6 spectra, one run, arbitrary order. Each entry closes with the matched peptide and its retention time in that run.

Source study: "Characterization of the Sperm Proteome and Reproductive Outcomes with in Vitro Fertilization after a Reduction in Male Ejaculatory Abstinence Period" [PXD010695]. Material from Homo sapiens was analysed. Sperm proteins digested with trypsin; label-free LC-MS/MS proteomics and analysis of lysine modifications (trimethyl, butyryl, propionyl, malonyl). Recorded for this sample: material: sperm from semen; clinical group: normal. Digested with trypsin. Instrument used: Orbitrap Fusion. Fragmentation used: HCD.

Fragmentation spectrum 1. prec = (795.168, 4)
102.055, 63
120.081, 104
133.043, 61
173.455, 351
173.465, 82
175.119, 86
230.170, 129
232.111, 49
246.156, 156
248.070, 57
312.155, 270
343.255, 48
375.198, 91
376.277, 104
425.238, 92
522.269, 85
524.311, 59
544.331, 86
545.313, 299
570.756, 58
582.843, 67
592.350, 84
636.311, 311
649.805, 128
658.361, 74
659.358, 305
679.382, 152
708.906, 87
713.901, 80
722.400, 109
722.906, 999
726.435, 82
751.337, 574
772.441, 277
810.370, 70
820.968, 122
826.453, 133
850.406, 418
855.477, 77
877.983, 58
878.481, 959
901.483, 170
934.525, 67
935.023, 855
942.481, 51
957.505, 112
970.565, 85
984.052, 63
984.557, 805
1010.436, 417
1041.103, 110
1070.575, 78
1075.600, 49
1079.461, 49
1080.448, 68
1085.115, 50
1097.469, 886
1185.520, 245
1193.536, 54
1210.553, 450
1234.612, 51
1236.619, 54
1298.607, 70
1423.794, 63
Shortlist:
  [TMT6plex]-ISN[Deamidated]GGLEEGK[TMT6plex]PVDLVLSC[Carbamidomethyl]VDNFEAR | almost certain, 98%
Peaks accounted for:
102.055, 63 <immonium E>
120.081, 104 <immonium F>
133.043, 61 <immonium C(cam)>
173.455, 351 <?>
173.465, 82 <?>
175.119, 86 <y1>
230.170, 129 <cleaved tag>
232.111, 49 <?>
246.156, 156 <y2>
248.070, 57 <internal SC[Carbamidomethyl]>
312.155, 270 <internal PVD>
343.255, 48 <b1>
375.198, 91 <y3>
376.277, 104 <?>
425.238, 92 <internal PVDL>
522.269, 85 <y4>
524.311, 59 <internal PVDLV>
544.331, 86 <internal EGK[TMT6plex]>
545.313, 299 <b3>
570.756, 58 <?>
582.843, 67 <?>
592.350, 84 <?>
636.311, 311 <y5>
649.805, 128 <?>
658.361, 74 <?>
659.358, 305 <b5>
679.382, 152 <?>
708.906, 87 <?>
713.901, 80 <b10-H2O 2+>
722.400, 109 <?>
722.906, 999 <b10 2+>
726.435, 82 <?>
751.337, 574 <y6>
772.441, 277 <b6>
810.370, 70 <?>
820.968, 122 <b12 2+>
826.453, 133 <?>
850.406, 418 <y7>
855.477, 77 <?>
877.983, 58 <?>
878.481, 959 <b13 2+>
901.483, 170 <b7>
934.525, 67 <?>
935.023, 855 <b14 2+>
942.481, 51 <?>
957.505, 112 <?>
970.565, 85 <?>
984.052, 63 <?>
984.557, 805 <b15 2+>
1010.436, 417 <y8>
1041.103, 110 <b16 2+>
1070.575, 78 <?>
1075.600, 49 <?>
1079.461, 49 <y9-H2O>
1080.448, 68 <y9-NH3>
1085.115, 50 <?>
1097.469, 886 <y9>
1185.520, 245 <?>
1193.536, 54 <y10-NH3>
1210.553, 450 <y10>
1234.612, 51 <?>
1236.619, 54 <?>
1298.607, 70 <?>
1423.794, 63 <?>
tR = 34.4 min

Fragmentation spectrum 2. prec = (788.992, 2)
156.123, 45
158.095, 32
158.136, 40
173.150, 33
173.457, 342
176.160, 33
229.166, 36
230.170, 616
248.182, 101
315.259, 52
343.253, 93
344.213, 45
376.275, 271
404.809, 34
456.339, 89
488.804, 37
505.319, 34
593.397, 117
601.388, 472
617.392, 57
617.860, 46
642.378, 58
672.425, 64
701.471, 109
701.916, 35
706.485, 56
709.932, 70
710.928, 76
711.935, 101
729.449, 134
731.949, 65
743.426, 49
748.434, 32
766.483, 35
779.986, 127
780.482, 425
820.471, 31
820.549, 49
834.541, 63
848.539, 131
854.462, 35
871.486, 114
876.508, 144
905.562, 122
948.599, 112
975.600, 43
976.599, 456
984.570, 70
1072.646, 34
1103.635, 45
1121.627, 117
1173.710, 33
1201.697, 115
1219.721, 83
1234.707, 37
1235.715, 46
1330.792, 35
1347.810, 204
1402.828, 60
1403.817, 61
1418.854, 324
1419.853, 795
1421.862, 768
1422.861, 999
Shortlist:
  [TMT6plex]-ILHIQTHEK[TMT6plex] | highly likely, 90%
Peaks accounted for:
156.123, 45 <?>
158.095, 32 <?>
158.136, 40 <?>
173.150, 33 <?>
173.457, 342 <?>
176.160, 33 <?>
229.166, 36 <?>
230.170, 616 <cleaved tag>
248.182, 101 <?>
315.259, 52 <a1>
343.253, 93 <b1>
344.213, 45 <?>
376.275, 271 <y1>
404.809, 34 <?>
456.339, 89 <b2>
488.804, 37 <?>
505.319, 34 <y2>
593.397, 117 <b3>
601.388, 472 <?>
617.392, 57 <?>
617.860, 46 <y8 2+>
642.378, 58 <y3>
672.425, 64 <?>
701.471, 109 <?>
701.916, 35 <?>
706.485, 56 <b4>
709.932, 70 <?>
710.928, 76 <?>
711.935, 101 <?>
729.449, 134 <?>
731.949, 65 <?>
743.426, 49 <y4>
748.434, 32 <?>
766.483, 35 <?>
779.986, 127 <?>
780.482, 425 <?>
820.471, 31 <?>
820.549, 49 <?>
834.541, 63 <b5>
848.539, 131 <?>
854.462, 35 <y5-NH3>
871.486, 114 <y5>
876.508, 144 <?>
905.562, 122 <?>
948.599, 112 <?>
975.600, 43 <?>
976.599, 456 <?>
984.570, 70 <y6>
1072.646, 34 <b7>
1103.635, 45 <?>
1121.627, 117 <y7>
1173.710, 33 <?>
1201.697, 115 <b8>
1219.721, 83 <?>
1234.707, 37 <y8>
1235.715, 46 <y8 iso1>
1330.792, 35 <?>
1347.810, 204 <?>
1402.828, 60 <?>
1403.817, 61 <?>
1418.854, 324 <?>
1419.853, 795 <?>
1421.862, 768 <?>
1422.861, 999 <?>
Another precursor seems to contribute: [TMT6plex]-NK[TMT6plex]FGAPQK[TMT6plex] [z=2] - 601.388 y3; 672.425 y4; 701.471 b2; 729.449 y5; 848.539 b3; 905.562 b4; 976.599 b5
tR = 16.8 min

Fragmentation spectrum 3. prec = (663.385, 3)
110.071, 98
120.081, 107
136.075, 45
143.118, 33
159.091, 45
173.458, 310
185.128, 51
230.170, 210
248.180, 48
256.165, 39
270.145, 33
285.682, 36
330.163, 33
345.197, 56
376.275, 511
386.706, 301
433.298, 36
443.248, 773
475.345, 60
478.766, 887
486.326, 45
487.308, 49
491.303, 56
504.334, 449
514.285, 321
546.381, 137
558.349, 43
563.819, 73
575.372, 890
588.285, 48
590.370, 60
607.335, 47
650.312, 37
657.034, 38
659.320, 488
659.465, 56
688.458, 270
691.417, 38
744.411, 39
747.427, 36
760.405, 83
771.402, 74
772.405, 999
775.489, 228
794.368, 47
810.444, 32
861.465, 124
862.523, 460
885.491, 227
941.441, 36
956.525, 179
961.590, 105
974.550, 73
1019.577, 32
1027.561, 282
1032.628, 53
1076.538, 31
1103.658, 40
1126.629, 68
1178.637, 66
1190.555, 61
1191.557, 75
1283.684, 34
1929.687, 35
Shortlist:
  [TMT6plex]-N[Deamidated]DGAAILAAVSSIAQK[TMT6plex] | almost certain, 99%
Peaks accounted for:
110.071, 98 <?>
120.081, 107 <?>
136.075, 45 <?>
143.118, 33 <?>
159.091, 45 <?>
173.458, 310 <?>
185.128, 51 <internal AI>
230.170, 210 <cleaved tag>
248.180, 48 <?>
256.165, 39 <internal AAI>
270.145, 33 <?>
285.682, 36 <?>
330.163, 33 <?>
345.197, 56 <b1>
376.275, 511 <y1>
386.706, 301 <?>
433.298, 36 <?>
443.248, 773 <?>
475.345, 60 <?>
478.766, 887 <?>
486.326, 45 <y2-H2O>
487.308, 49 <y2-NH3>
491.303, 56 <y13 3+>
504.334, 449 <y2>
514.285, 321 <?>
546.381, 137 <?>
558.349, 43 <y3-NH3>
563.819, 73 <?>
575.372, 890 <y3>
588.285, 48 <b4>
590.370, 60 <?>
607.335, 47 <?>
650.312, 37 <?>
657.034, 38 <?>
659.320, 488 <b5>
659.465, 56 <?>
688.458, 270 <y4>
691.417, 38 <?>
744.411, 39 <a6>
747.427, 36 <?>
760.405, 83 <?>
771.402, 74 <?>
772.405, 999 <b6>
775.489, 228 <y5>
794.368, 47 <?>
810.444, 32 <?>
861.465, 124 <?>
862.523, 460 <y6>
885.491, 227 <b7>
941.441, 36 <?>
956.525, 179 <b8>
961.590, 105 <y7>
974.550, 73 <?>
1019.577, 32 <?>
1027.561, 282 <b9>
1032.628, 53 <y8>
1076.538, 31 <?>
1103.658, 40 <y9>
1126.629, 68 <b10>
1178.637, 66 <?>
1190.555, 61 <?>
1191.557, 75 <?>
1283.684, 34 <b12-NH3>
1929.687, 35 <?>
tR = 36.7 min

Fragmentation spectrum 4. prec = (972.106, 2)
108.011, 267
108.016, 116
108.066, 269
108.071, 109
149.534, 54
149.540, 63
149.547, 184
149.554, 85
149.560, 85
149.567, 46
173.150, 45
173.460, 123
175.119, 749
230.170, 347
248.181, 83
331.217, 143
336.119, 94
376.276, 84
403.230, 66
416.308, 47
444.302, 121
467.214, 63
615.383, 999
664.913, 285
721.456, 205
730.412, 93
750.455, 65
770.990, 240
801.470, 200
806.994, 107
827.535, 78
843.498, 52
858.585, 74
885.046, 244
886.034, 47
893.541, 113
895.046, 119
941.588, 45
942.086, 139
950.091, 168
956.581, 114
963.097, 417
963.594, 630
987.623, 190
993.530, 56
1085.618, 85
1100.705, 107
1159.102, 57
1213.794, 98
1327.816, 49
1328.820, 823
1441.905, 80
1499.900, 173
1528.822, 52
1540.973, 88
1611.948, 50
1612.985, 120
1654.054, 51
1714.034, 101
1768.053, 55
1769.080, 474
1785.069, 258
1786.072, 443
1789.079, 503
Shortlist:
  [TMT6plex]-TIGK[TMT6plex]EIIDLVLDR | almost certain, 99%
Peaks accounted for:
108.011, 267 <?>
108.016, 116 <?>
108.066, 269 <?>
108.071, 109 <?>
149.534, 54 <?>
149.540, 63 <?>
149.547, 184 <?>
149.554, 85 <?>
149.560, 85 <?>
149.567, 46 <?>
173.150, 45 <?>
173.460, 123 <?>
175.119, 749 <y1>
230.170, 347 <cleaved tag>
248.181, 83 <?>
331.217, 143 <b1>
336.119, 94 <?>
376.276, 84 <?>
403.230, 66 <y3>
416.308, 47 <a2>
444.302, 121 <b2>
467.214, 63 <?>
615.383, 999 <y5>
664.913, 285 <b8 2+>
721.456, 205 <b9 2+>
730.412, 93 <y6>
750.455, 65 <y11 2+>
770.990, 240 <b10 2+>
801.470, 200 <?>
806.994, 107 <y12 2+>
827.535, 78 <b11 2+>
843.498, 52 <y7>
858.585, 74 <b4>
885.046, 244 <b12 2+>
886.034, 47 <?>
893.541, 113 <?>
895.046, 119 <?>
941.588, 45 <?>
942.086, 139 <?>
950.091, 168 <?>
956.581, 114 <y8>
963.097, 417 <precursor-H2O 2+>
963.594, 630 <precursor-NH3 2+>
987.623, 190 <b5>
993.530, 56 <?>
1085.618, 85 <y9>
1100.705, 107 <b6>
1159.102, 57 <?>
1213.794, 98 <b7>
1327.816, 49 <?>
1328.820, 823 <b8>
1441.905, 80 <b9>
1499.900, 173 <y11>
1528.822, 52 <?>
1540.973, 88 <b10>
1611.948, 50 <?>
1612.985, 120 <y12>
1654.054, 51 <b11>
1714.034, 101 <?>
1768.053, 55 <?>
1769.080, 474 <b12>
1785.069, 258 <?>
1786.072, 443 <?>
1789.079, 503 <?>
tR = 35.5 min

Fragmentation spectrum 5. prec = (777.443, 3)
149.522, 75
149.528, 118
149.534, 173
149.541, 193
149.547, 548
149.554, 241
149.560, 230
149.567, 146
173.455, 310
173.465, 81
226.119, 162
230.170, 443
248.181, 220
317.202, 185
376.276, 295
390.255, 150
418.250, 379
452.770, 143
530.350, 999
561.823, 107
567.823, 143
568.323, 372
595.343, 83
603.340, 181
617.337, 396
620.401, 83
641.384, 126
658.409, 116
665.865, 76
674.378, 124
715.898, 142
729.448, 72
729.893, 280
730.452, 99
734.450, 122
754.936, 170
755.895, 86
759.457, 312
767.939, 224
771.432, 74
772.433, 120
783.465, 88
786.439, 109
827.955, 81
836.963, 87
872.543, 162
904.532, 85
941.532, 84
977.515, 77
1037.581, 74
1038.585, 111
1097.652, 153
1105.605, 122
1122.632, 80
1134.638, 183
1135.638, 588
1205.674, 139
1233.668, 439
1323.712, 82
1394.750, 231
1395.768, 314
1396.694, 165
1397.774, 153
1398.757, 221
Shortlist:
  [TMT6plex]-K[TMT6plex]MADSGGQPQLTQPGK[TMT6plex] | almost certain, 99%
Peaks accounted for:
149.522, 75 <?>
149.528, 118 <?>
149.534, 173 <?>
149.541, 193 <?>
149.547, 548 <?>
149.554, 241 <?>
149.560, 230 <?>
149.567, 146 <?>
173.455, 310 <?>
173.465, 81 <?>
226.119, 162 <?>
230.170, 443 <cleaved tag>
248.181, 220 <?>
317.202, 185 <?>
376.276, 295 <y1>
390.255, 150 <?>
418.250, 379 <?>
452.770, 143 <b4 2+>
530.350, 999 <y3>
561.823, 107 <?>
567.823, 143 <?>
568.323, 372 <?>
595.343, 83 <?>
603.340, 181 <?>
617.337, 396 <b8 2+>
620.401, 83 <?>
641.384, 126 <y4-NH3>
658.409, 116 <y4>
665.865, 76 <b9 2+>
674.378, 124 <?>
715.898, 142 <?>
729.448, 72 <?>
729.893, 280 <b10 2+>
730.452, 99 <?>
734.450, 122 <?>
754.936, 170 <?>
755.895, 86 <?>
759.457, 312 <y5>
767.939, 224 <?>
771.432, 74 <precursor-H2O 3+>
772.433, 120 <?>
783.465, 88 <?>
786.439, 109 <b11 2+>
827.955, 81 <b12-H2O 2+>
836.963, 87 <b12 2+>
872.543, 162 <y6>
904.532, 85 <b4>
941.532, 84 <?>
977.515, 77 <?>
1037.581, 74 <?>
1038.585, 111 <?>
1097.652, 153 <y8>
1105.605, 122 <b7>
1122.632, 80 <?>
1134.638, 183 <?>
1135.638, 588 <?>
1205.674, 139 <a8>
1233.668, 439 <b8>
1323.712, 82 <?>
1394.750, 231 <?>
1395.768, 314 <?>
1396.694, 165 <?>
1397.774, 153 <?>
1398.757, 221 <?>
tR = 17.4 min

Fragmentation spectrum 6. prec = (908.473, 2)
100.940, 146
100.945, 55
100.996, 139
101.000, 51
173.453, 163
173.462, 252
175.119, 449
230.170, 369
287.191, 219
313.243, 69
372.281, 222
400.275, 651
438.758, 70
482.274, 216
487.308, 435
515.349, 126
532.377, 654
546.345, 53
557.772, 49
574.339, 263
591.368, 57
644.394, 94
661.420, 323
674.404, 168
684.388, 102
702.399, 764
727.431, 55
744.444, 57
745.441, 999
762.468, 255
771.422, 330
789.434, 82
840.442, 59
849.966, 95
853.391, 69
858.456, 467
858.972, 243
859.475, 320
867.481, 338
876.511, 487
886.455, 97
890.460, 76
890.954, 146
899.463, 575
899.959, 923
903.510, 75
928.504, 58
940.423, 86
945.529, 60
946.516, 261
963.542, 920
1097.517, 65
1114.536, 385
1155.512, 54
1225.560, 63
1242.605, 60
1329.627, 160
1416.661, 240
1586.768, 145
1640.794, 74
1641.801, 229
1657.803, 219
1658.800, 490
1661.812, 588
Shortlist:
  [TMT6plex]-GLSSQC[Trioxidation]SNTEK[TMT6plex]R | highly likely, 90%
Peaks accounted for:
100.940, 146 <?>
100.945, 55 <?>
100.996, 139 <?>
101.000, 51 <?>
173.453, 163 <?>
173.462, 252 <?>
175.119, 449 <y1>
230.170, 369 <cleaved tag>
287.191, 219 <b1>
313.243, 69 <?>
372.281, 222 <a2>
400.275, 651 <b2>
438.758, 70 <?>
482.274, 216 <y6 2+>
487.308, 435 <b3>
515.349, 126 <y2-NH3>
532.377, 654 <y2>
546.345, 53 <a4>
557.772, 49 <y7 2+>
574.339, 263 <b4>
591.368, 57 <?>
644.394, 94 <y3-NH3>
661.420, 323 <y3>
674.404, 168 <a5>
684.388, 102 <b5-H2O>
702.399, 764 <b5>
727.431, 55 <?>
744.444, 57 <?>
745.441, 999 <y4-NH3>
762.468, 255 <y4>
771.422, 330 <?>
789.434, 82 <?>
840.442, 59 <?>
849.966, 95 <?>
853.391, 69 <b6>
858.456, 467 <?>
858.972, 243 <?>
859.475, 320 <y5-NH3>
867.481, 338 <?>
876.511, 487 <y5>
886.455, 97 <?>
890.460, 76 <?>
890.954, 146 <?>
899.463, 575 <precursor-H2O 2+>
899.959, 923 <precursor-NH3 2+>
903.510, 75 <?>
928.504, 58 <?>
940.423, 86 <b7>
945.529, 60 <y6-H2O>
946.516, 261 <y6-NH3>
963.542, 920 <y6>
1097.517, 65 <y7-NH3>
1114.536, 385 <y7>
1155.512, 54 <b9>
1225.560, 63 <y8-NH3>
1242.605, 60 <y8>
1329.627, 160 <y9>
1416.661, 240 <y10>
1586.768, 145 <?>
1640.794, 74 <?>
1641.801, 229 <b11>
1657.803, 219 <?>
1658.800, 490 <?>
1661.812, 588 <?>
tR = 12.9 min